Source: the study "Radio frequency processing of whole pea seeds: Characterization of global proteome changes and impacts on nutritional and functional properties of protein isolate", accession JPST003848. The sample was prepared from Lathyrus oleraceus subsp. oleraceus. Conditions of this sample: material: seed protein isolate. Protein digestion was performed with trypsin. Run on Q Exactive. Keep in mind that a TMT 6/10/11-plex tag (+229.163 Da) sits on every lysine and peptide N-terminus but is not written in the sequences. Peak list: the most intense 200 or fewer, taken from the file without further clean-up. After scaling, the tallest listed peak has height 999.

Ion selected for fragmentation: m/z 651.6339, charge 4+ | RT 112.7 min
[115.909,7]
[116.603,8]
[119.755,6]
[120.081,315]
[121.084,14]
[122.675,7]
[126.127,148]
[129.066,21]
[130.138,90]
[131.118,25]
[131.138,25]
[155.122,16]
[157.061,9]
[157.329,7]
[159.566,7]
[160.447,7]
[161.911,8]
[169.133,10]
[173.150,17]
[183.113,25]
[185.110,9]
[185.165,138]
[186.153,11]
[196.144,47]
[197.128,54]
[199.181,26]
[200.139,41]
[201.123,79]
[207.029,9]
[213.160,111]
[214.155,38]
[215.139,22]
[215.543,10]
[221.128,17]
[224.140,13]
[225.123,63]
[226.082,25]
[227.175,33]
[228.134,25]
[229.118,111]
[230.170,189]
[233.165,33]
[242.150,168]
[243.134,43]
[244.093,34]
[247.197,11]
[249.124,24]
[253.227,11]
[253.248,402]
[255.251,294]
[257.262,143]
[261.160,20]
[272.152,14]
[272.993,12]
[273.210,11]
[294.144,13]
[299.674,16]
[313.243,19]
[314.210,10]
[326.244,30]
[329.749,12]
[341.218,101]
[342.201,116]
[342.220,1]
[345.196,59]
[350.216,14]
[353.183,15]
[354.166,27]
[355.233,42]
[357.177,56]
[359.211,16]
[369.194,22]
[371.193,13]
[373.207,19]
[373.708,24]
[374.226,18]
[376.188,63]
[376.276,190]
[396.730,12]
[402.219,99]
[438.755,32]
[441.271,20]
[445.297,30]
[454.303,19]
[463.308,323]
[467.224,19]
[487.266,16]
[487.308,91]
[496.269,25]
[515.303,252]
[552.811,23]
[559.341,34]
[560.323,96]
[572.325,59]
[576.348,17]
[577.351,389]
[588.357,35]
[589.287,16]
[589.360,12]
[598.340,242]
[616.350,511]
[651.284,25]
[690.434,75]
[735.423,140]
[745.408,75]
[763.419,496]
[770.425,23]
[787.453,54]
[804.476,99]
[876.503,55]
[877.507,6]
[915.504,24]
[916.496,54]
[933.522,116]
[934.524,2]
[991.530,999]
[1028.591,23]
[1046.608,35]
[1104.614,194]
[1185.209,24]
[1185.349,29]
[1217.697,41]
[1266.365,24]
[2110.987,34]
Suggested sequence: DGLTFLDLIVIQIENLNSK - 99%
Modified residues: only the fixed ones
Error: +3.0 ppm
Matched intensity: 81%
Backbone bonds with an ion: 16 of 18
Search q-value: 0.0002
Order not shown by the fragments: V10-Q12
Explained peaks:
mz,ion
120.081,immonium F
121.084,immonium F M+1
126.127,reporter ion
130.138,reporter ion
131.138,reporter ion
185.165,int IV-CO
197.128,int LT-H2O
199.181,int LI-CO
200.139,int NL-CO
201.123,int LD-CO
213.160,int IV
214.155,int IQ-CO
215.139,int LT
221.128,int TF-CO
225.123,int IE-H2O
226.082,int EN-H2O
227.175,int LI
228.134,int NL
229.118,int LD
230.170,cleaved tag
233.165,int FL-CO
242.150,int IQ
243.134,int IE
244.093,int EN
249.124,int TF
261.160,int FL
326.244,int LIV
341.218,int VIQ
342.201,int LDL
342.220,int VIQ M+1
345.196,b1
353.183,int QIE-H2O
355.233,int IQI
357.177,int IEN
371.193,int QIE
374.226,a2
376.188,int FLD
376.276,y1
402.219,b2
441.271,int DLIV
445.297,y2-H2O
454.303,int IVIQ
463.308,y2
487.308,a3
515.303,b3
559.341,y3-H2O
560.323,y3-NH3
577.351,y3
588.357,a4
589.360,a4 M+1
598.340,b4-H2O
616.350,b4
690.434,y4
735.423,a5
745.408,b5-H2O
763.419,b5
787.453,y5-NH3
804.476,y5
876.503,b6
877.507,b6 M+1
915.504,y6-H2O
916.496,y6-NH3
933.522,y6
934.524,y6 M+1
991.530,b7
1028.591,y7-H2O
1046.608,y7
1104.614,b8
1217.697,b9